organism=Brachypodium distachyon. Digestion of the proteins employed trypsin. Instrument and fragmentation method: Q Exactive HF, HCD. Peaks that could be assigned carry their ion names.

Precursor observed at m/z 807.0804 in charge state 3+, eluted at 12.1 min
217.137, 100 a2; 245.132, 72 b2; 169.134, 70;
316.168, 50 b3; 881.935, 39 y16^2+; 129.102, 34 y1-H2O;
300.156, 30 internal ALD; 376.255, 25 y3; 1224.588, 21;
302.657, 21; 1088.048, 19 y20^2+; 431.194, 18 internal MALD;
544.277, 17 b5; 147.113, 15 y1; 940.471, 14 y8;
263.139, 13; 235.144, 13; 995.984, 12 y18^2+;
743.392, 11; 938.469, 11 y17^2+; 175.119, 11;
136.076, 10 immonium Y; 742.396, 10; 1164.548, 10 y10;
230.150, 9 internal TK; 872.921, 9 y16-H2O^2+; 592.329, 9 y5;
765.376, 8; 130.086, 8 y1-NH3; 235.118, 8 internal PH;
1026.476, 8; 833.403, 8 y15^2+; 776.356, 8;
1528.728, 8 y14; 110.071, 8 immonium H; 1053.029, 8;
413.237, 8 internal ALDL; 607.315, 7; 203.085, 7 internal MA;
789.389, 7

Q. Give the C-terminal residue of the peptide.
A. Lysine, written K.

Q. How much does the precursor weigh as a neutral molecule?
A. 2418.219 Da, calculated as (m/z − 1.00728) × 3.

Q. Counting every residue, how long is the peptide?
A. Residues: 22.

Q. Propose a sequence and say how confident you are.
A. IMALDLPHGGHLSHGYQTDTKK - 0.99